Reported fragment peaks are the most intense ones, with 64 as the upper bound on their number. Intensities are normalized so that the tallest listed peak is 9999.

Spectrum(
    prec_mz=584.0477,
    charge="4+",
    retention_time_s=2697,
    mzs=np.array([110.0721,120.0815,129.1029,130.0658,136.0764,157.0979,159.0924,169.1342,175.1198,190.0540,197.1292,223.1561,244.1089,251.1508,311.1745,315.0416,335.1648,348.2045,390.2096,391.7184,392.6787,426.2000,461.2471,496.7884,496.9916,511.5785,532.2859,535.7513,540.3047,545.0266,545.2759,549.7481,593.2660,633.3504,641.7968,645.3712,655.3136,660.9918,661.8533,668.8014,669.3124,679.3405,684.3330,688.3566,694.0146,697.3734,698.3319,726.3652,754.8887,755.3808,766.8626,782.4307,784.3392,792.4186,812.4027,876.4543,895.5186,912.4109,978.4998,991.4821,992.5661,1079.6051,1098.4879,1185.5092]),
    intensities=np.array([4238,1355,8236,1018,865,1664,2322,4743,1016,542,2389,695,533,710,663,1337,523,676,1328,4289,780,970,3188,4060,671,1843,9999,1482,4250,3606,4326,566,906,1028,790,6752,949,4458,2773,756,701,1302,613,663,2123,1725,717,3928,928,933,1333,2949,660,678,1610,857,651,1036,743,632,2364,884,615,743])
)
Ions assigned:
175.1198	y(1)
390.2096	y(4)
461.2471	y(5)
532.2859	y(6)
645.3712	y(7)
782.4307	y(8)
391.7184	y(8)^2
895.5186	y(9)
992.5661	y(10)
496.7884	y(10)^2
1079.6051	y(11)
540.3047	y(11)^2
633.3504	y(12)^2
661.8533	y(13)^2
697.3734	y(14)^2
754.8887	y(15)^2
812.4027	y(16)^2
876.4543	y(17)^2
660.9918	y(19)^3
694.0146	y(20)^3
726.3652	y(21)^3
545.0266	y(21)^4
157.0979	b(2)
129.1029	a(2)
169.1342	internal VP-CO
197.1292	internal VP
223.1561	internal LH-CO
244.1089	internal GW
251.1508	internal LH
311.1745	internal PVN
348.2045	internal PLH
426.2000	internal PVND
110.0721	immonium H
159.0924	immonium W
545.2759	y(21)^4 M+1
Shortlist: {"GVPVNDKDDAGWSPLHIAASAGR": "almost certain"}
Elemental formula: C101H157N31O33
Calculated mass: 2332.1560 Da
Precursor mass error: +2.4 ppm
Matched intensity: 79%
Protein match: 26S proteasome non-ATPase regulatory subunit 10 (PSMD10, O75832)
Species: Homo sapiens
Neutral mass: 2332.162 Da

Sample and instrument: Sample: Homo sapiens. Fragmentation | HCD.